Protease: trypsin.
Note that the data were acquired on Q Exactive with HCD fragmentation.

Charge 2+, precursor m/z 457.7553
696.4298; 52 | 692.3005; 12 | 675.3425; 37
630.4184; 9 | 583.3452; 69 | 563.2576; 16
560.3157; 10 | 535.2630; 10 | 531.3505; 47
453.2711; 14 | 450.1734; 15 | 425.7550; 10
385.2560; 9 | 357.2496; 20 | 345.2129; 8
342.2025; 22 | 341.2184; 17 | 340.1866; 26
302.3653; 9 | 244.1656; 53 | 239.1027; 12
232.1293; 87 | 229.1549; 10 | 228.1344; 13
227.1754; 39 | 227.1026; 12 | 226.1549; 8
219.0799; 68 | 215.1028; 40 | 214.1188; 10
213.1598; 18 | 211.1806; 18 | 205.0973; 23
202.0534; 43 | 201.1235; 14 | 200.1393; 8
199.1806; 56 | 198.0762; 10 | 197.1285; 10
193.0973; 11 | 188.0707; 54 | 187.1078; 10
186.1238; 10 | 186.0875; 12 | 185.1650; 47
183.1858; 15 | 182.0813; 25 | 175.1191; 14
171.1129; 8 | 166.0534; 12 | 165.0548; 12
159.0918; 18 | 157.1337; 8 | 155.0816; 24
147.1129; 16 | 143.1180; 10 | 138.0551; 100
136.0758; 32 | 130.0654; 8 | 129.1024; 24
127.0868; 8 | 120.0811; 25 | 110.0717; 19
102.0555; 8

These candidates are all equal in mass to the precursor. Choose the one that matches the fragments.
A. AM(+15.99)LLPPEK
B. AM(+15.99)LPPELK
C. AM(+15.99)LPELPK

C, which is AM(+15.99)LPELPK.

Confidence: 99%
Fragment assignments: [(583.3452, "y5+"), (219.0799, "b2+"), (244.1656, "y2+"), (696.4298, "y6+"), (155.0816, "b2-CH4SO+"), (129.1024, "y1-H2O+"), (357.2496, "y3+"), (147.1129, "y1+"), (425.7550, "p-CH4SO++"), (226.1549, "y2-H2O+"), (102.0555, "immonium E")]